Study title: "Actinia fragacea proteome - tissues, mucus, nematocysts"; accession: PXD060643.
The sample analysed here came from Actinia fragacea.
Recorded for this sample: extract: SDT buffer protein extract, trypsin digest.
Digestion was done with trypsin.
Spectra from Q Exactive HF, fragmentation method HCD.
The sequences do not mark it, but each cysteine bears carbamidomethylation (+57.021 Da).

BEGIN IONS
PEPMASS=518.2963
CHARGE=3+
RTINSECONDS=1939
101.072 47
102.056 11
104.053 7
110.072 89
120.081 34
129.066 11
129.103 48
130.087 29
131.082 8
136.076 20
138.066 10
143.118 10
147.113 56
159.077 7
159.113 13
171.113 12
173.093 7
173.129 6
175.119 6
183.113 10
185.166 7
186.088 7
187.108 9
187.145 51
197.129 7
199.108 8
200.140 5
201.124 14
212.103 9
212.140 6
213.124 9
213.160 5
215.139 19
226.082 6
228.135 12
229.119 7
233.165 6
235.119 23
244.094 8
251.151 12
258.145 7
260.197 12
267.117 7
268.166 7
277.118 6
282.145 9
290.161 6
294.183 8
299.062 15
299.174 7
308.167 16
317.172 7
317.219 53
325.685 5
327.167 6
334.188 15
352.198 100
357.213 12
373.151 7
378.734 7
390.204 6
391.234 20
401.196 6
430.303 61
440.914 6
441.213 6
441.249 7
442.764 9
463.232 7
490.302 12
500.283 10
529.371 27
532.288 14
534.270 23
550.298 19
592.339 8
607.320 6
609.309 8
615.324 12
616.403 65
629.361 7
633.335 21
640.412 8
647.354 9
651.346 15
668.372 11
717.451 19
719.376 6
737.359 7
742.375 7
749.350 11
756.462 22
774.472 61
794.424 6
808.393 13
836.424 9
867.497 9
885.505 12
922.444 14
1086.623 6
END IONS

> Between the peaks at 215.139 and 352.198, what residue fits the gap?
The peaks are 137.059 apart, matching histidine (H) with residue mass 137.059.

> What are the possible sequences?
TLHPTTQGTSVLGIK
Match probability: 99%

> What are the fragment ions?
- 147.113: y1
- 260.197: y2
- 317.219: y3
- 159.113: y3++
- 430.303: y4
- 529.371: y5
- 616.403: y6
- 717.451: y7
- 774.472: y8
- 215.139: b2
- 352.198: b3
- 550.298: b5
- 651.346: b6
- 390.204: b7++
- 836.424: b8
- 129.103: y1-H2O
- 130.087: y1-NH3
- 756.462: y8-H2O
- 378.734: y8-H2O++
- 885.505: y9-NH3
- 442.764: y9-H2O++
- 1086.623: y11-H2O
- 592.339: y12-H2O++
- 197.129: b2-H2O
- 334.188: b3-H2O
- 532.288: b5-H2O
- 633.335: b6-H2O
- 317.172: b6-H2O++
- 187.145: a2
- 131.082: int(GT-CO)
- 143.118: int(LG-CO)
- 159.077: int(GT)
- 171.113: int(LG)
- 185.166: int(VL-CO)
- 186.088: int(QG)
- 187.108: int(SV)
- 199.108: int(PT)
- 213.160: int(VL)
- 235.119: int(HP)
- 251.151: int(LH)
- 357.213: int(SVLG)
- 101.072: Q immonium
- 110.072: H immonium

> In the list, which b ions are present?
b2, b3, b5, b6, b7 and b8.